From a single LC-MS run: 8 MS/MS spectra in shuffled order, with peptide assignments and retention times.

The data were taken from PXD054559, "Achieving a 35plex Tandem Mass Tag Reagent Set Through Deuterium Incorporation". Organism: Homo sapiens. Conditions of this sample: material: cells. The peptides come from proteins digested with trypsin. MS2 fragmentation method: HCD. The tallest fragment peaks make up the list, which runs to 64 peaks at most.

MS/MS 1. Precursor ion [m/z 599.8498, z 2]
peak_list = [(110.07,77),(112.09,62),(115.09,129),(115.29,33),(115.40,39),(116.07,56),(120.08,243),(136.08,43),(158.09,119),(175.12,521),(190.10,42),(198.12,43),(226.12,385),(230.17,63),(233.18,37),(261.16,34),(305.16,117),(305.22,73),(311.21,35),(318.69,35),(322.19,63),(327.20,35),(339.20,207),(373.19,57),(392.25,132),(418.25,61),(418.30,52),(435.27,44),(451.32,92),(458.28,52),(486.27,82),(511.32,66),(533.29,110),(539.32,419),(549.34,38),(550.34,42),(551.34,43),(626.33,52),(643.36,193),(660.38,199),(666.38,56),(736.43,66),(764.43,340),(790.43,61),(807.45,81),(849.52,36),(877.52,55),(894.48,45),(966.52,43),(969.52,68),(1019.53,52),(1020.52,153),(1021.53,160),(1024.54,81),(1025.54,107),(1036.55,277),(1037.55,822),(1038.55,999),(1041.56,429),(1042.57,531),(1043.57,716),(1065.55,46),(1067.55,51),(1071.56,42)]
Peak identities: 175.12 (y1 +R), 322.19 (y2 +F), 435.27 (y3 +I), 660.38 (y5 +PQ), 807.45 (y6 +F), 392.25 (b1 +[TMTpro]-S), 539.32 (b2 +F), 764.43 (b4 +PQ), 877.52 (b5 +I), 158.09 (y1-NH3), 305.16 (y2-NH3), 418.25 (y3-NH3), 643.36 (y5-NH3), 790.43 (y6-NH3), 511.32 (a2), 736.43 (a4), 849.52 (a5), 339.20 (int(PQI)), 373.19 (int(FPQ)), 486.27 (int(FPQI)), 112.09 (imm(R-NH3)), 120.08 (imm(F)), 305.22 (intact tag)
Candidate peptides: {"[TMTpro]-SFPQIFR": "98%"}
RT: 60.8 min

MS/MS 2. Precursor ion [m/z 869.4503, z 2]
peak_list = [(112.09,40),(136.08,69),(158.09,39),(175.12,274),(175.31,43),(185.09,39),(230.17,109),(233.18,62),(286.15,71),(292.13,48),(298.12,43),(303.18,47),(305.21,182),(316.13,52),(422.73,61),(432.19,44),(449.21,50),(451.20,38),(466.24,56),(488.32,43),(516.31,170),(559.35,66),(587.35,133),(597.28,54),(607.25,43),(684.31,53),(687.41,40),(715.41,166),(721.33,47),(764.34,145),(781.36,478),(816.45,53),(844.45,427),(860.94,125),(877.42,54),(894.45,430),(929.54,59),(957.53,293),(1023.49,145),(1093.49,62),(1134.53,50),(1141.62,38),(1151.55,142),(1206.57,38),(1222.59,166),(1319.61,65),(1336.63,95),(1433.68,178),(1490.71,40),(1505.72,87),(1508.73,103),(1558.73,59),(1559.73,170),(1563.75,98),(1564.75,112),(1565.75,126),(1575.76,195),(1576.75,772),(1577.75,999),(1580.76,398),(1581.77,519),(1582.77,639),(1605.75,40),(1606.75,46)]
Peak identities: 175.12 (y1 +R), 303.18 (y2 +Q), 466.24 (y3 +Y), 597.28 (y4 +M), 684.31 (y5 +S), 781.36 (y6 +P), 894.45 (y7 +L), 1023.49 (y8 +E), 1151.55 (y9 +Q), 1222.59 (y10 +A), 1336.63 (y11 +N), 516.31 (b2 +[TMTpro]-PN), 587.35 (b3 +A), 715.41 (b4 +Q), 844.45 (b5 +E), 957.53 (b6 +L), 1141.62 (b8 +PS), 158.09 (y1-NH3), 286.15 (y2-NH3), 449.21 (y3-NH3), 764.34 (y6-NH3), 877.42 (y7-NH3), 1134.53 (y9-NH3), 1319.61 (y11-NH3), 488.32 (a2), 559.35 (a3), 687.41 (a4), 816.45 (a5), 929.54 (a6), 860.94 (prec-NH3^2+), 185.09 (int(PS)), 292.13 (int(YQ)), 298.12 (int(PSM-H2O)), 316.13 (int(PSM)), 607.25 (int(PSMYQ)), 112.09 (imm(R-NH3)), 136.08 (imm(Y)), 305.21 (intact tag)
Candidate peptides: {"[TMTpro]-PNAQELPSMYQR": "99%"}
RT: 35.9 min

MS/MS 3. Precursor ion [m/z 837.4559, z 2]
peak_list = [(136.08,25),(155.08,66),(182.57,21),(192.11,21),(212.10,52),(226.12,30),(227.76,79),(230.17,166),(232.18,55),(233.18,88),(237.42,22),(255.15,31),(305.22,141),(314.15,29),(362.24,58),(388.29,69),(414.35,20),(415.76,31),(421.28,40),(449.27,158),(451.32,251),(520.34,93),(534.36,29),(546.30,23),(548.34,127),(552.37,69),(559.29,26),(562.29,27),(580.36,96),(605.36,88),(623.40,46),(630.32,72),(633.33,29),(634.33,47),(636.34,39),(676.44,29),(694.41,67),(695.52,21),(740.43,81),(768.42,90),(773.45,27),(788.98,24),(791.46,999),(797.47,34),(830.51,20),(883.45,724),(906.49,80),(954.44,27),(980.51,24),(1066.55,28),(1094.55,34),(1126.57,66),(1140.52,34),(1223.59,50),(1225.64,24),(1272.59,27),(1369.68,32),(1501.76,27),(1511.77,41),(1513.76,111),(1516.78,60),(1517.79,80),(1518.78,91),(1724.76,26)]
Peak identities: 451.32 (y1 +K[TMTpro]), 580.36 (y2 +E), 694.41 (y3 +N), 791.46 (y4 +P), 906.49 (y5 +D), 1126.57 (y7 +GY), 1225.64 (y8 +V), 362.24 (b1 +[TMTpro]-G), 449.27 (b2 +S), 548.34 (b3 +V), 605.36 (b4 +G), 768.42 (b5 +Y), 883.45 (b6 +D), 980.51 (b7 +P), 1094.55 (b8 +N), 1223.59 (b9 +E), 773.45 (y4-H2O), 421.28 (a2), 520.34 (a3), 740.43 (a5), 1066.55 (a8), 212.10 (int(PN)), 136.08 (imm(Y)), 305.22 (intact tag)
Candidate peptides: {"[TMTpro]-GSVGYDPNEK[TMTpro]": "99%"}
RT: 21.1 min

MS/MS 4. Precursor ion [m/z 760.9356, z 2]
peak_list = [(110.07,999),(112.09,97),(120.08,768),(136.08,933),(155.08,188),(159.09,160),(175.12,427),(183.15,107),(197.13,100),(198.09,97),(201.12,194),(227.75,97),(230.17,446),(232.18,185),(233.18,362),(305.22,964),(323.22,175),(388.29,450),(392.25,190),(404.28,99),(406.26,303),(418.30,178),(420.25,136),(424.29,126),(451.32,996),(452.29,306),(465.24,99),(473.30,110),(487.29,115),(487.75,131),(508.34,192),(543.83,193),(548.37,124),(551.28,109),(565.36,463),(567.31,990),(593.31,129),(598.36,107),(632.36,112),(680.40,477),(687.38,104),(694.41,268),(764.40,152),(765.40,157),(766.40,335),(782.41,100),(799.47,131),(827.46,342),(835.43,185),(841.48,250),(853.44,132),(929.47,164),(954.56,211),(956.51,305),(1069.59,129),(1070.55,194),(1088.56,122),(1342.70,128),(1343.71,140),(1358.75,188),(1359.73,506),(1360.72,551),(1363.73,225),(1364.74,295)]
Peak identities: 451.32 (y1 +K[TMTpro]), 565.36 (y2 +N), 694.41 (y3 +E), 841.48 (y4 +F), 954.56 (y5 +L), 1069.59 (y6 +D), 452.29 (b1 +[TMTpro]-F), 567.31 (b2 +D), 680.40 (b3 +L), 827.46 (b4 +F), 956.51 (b5 +E), 1070.55 (b6 +N), 424.29 (a1), 799.47 (a4), 120.08 (imm(F)), 305.22 (intact tag)
Candidate peptides: {"[TMTpro]-FDLFENK[TMTpro]": "99%"}
RT: 71.5 min

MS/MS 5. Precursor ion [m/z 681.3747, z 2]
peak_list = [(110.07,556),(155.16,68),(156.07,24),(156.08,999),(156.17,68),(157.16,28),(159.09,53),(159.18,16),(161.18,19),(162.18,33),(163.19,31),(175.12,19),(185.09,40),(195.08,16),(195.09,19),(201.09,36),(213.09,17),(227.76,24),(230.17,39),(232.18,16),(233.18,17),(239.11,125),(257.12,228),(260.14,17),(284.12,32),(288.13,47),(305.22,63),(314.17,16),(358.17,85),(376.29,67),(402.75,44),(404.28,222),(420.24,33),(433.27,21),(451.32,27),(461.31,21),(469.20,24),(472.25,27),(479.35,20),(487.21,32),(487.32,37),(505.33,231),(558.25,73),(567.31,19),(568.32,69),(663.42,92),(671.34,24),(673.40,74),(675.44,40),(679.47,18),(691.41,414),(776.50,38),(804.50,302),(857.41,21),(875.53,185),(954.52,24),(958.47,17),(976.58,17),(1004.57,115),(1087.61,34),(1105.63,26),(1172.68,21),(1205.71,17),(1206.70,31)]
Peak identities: 156.08 (y1 +H), 257.12 (y2 +T), 358.17 (y3 +T), 487.21 (y4 +E), 558.25 (y5 +A), 671.34 (y6 +L), 857.41 (y7 +W), 958.47 (y8 +T), 404.28 (b1 +[TMTpro]-V), 505.33 (b2 +T), 691.41 (b3 +W), 804.50 (b4 +L), 875.53 (b5 +A), 1004.57 (b6 +E), 1105.63 (b7 +T), 239.11 (y2-H2O), 469.20 (y4-H2O), 487.32 (b2-H2O), 673.40 (b3-H2O), 1087.61 (b7-H2O), 376.29 (a1), 663.42 (a3), 776.50 (a4), 976.58 (a6), 201.09 (int(AE)), 260.14 (int(TW-CO)), 288.13 (int(TW)), 314.17 (int(LAE)), 472.25 (int(TWLA)), 110.07 (imm(H)), 159.09 (imm(W)), 305.22 (intact tag)
Candidate peptides: {"[TMTpro]-VTWLAETTH": "99%"}
RT: 52.7 min

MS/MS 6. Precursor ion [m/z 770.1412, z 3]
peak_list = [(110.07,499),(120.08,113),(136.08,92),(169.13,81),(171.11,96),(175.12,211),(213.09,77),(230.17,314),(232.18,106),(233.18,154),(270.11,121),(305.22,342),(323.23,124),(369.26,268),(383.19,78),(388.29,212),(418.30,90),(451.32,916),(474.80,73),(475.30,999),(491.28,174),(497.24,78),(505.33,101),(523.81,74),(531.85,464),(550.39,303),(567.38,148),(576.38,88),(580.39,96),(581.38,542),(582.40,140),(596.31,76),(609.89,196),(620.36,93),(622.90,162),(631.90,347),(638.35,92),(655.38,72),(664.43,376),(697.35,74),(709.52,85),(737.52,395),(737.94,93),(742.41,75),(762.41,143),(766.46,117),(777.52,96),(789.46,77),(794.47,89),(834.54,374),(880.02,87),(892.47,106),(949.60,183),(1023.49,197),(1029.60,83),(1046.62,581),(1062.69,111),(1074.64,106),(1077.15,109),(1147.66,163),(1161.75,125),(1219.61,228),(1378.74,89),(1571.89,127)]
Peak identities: 451.32 (y1 +K[TMTpro]), 550.39 (y2 +V), 664.43 (y3 +N), 777.52 (y4 +L), 834.54 (y5 +G), 1046.62 (y7 +PN[Deamidated]), 523.81 (y7^2+), 1147.66 (y8 +T), 1571.89 (y12), 737.52 (b1 +[TMTpro]-K[TMTpro]), 369.26 (b1^2+), 949.60 (b3 +PD), 475.30 (b3^2+), 1062.69 (b4 +I), 531.85 (b4^2+), 1161.75 (b5 +V), 581.38 (b5^2+), 631.90 (b6^2+ +T), 737.94 (b8^2+ +PN[Deamidated]), 766.46 (b9^2+ +G), 880.02 (b11^2+ +LN), 1029.60 (y7-NH3), 622.90 (b6-H2O^2+), 709.52 (a1), 171.11 (int(GL)), 213.09 (int(PD)), 270.11 (int(PN[Deamidated]G)), 383.19 (int(PN[Deamidated]GL)), 497.24 (int(PN[Deamidated]GLN)), 596.31 (int(PN[Deamidated]GLNV)), 305.22 (intact tag)
Candidate peptides: {"[TMTpro]-K[TMTpro]PDIVTPN[Deamidated]GLNVK[TMTpro]": "98%"}
RT: 58.3 min

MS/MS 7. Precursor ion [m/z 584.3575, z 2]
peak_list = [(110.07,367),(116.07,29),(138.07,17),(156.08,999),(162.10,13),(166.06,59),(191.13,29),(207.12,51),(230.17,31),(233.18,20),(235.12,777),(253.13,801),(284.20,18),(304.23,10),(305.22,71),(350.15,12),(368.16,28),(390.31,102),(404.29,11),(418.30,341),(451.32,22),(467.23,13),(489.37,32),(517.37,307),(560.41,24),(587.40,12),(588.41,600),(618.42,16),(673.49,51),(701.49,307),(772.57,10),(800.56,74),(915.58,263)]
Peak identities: 156.08 (y1 +H), 253.13 (y2 +P), 368.16 (y3 +D), 467.23 (y4 +V), 418.30 (b1 +[TMTpro]-L), 517.37 (b2 +V), 588.41 (b3 +A), 701.49 (b4 +I), 800.56 (b5 +V), 915.58 (b6 +D), 138.07 (y1-H2O), 235.12 (y2-H2O), 350.15 (y3-H2O), 390.31 (a1), 489.37 (a2), 560.41 (a3), 673.49 (a4), 772.57 (a5), 284.20 (int(VAI)), 110.07 (imm(H)), 305.22 (intact tag)
Candidate peptides: {"[TMTpro]-LVAIVDPH": "99%"}
RT: 55.0 min

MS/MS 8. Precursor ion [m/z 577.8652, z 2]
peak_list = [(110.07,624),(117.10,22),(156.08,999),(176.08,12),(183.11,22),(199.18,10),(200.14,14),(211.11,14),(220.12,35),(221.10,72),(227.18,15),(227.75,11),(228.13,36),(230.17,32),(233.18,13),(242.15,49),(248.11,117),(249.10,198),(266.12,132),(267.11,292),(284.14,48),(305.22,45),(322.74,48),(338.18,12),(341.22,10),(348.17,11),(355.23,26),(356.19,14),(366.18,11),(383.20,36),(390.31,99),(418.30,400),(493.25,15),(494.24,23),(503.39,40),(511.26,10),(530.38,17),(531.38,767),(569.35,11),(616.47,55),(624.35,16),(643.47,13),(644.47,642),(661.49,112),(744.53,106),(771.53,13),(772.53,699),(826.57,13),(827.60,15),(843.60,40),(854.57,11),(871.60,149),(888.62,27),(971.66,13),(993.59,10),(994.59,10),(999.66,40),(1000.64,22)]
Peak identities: 156.08 (y1 +H), 284.14 (y2 +Q), 383.20 (y3 +V), 511.26 (y4 +Q), 624.35 (y5 +L), 418.30 (b1 +[TMTpro]-L), 531.38 (b2 +L), 644.47 (b3 +L), 772.53 (b4 +Q), 871.60 (b5 +V), 999.66 (b6 +Q), 266.12 (y2-H2O), 267.11 (y2-NH3), 366.18 (y3-NH3), 493.25 (y4-H2O), 494.24 (y4-NH3), 854.57 (b5-NH3), 390.31 (a1), 503.39 (a2), 616.47 (a3), 744.53 (a4), 843.60 (a5), 971.66 (a6), 569.35 (prec-NH3^2+), 199.18 (int(LL-CO)), 200.14 (int(QV-CO)), 227.18 (int(LL)), 228.13 (int(QV)), 242.15 (int(LQ)), 341.22 (int(LQV)), 355.23 (int(LLQ)), 356.19 (int(QVQ)), 110.07 (imm(H)), 305.22 (intact tag)
Candidate peptides: {"[TMTpro]-LLLQVQH": "99%"}
RT: 50.9 min